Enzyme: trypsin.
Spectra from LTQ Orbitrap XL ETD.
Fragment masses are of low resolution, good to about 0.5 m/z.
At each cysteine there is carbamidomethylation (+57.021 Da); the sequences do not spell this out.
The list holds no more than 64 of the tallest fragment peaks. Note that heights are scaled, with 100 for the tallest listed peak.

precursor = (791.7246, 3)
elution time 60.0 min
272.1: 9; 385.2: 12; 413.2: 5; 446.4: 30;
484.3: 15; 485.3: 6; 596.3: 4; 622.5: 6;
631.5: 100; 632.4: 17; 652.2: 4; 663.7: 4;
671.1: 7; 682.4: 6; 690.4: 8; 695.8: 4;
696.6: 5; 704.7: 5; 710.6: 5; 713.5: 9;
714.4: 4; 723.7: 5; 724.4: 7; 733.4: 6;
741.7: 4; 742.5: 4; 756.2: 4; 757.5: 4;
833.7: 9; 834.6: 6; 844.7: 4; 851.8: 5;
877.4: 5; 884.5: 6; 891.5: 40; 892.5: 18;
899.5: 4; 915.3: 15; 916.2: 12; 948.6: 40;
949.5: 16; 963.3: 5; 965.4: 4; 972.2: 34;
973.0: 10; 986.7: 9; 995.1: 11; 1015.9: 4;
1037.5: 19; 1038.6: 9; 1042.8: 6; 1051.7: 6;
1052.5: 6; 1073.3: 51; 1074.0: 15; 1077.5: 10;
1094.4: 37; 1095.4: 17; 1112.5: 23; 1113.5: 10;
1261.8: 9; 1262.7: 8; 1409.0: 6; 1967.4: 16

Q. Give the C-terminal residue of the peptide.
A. R (arginine).

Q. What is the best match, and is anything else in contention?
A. EVAMNYKFEPSEGPYFVLPR (99%)

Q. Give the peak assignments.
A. 272.1 y2 or a3, 385.2 y3, 413.2 b4-H2O, 446.4 y7++, 484.3 y4, 485.3 y4 isotope, 596.3 b10-H2O++, 622.5 y11-H2O++, 631.5 y5 or y11++, 690.4 b6-H2O, 695.8 y12++, 713.5 b12++, 741.7 b13++, 833.7 y14++, 891.5 y7, 892.5 y7 isotope, 915.3 y15++, 948.6 y8, 949.5 y8 isotope, 965.4 b8-H2O, 972.2 y16++, 995.1 b17++, 1037.5 y17++, 1051.7 b18++, 1073.3 y18++, 1077.5 y9, 1094.4 b9-H2O, 1095.4 b9-H2O isotope, 1112.5 b9, 1113.5 b9 isotope, 1261.8 y11, 1262.7 y11 isotope

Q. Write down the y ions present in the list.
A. y3, y4, y7, y8, y9, y11, y12, y14, y15, y16, y17 and y18.

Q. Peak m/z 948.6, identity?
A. Assignment for m/z 948.6: y8, i.e. the last 8 residues (GPYFVLPR), charge 1+.

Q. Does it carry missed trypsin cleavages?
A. No cut occurred after K7, so the count is 1.

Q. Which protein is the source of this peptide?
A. Cytoskeleton-associated protein CAP5.5 (TCDM_05540, V5DES7), residues 616 to 635.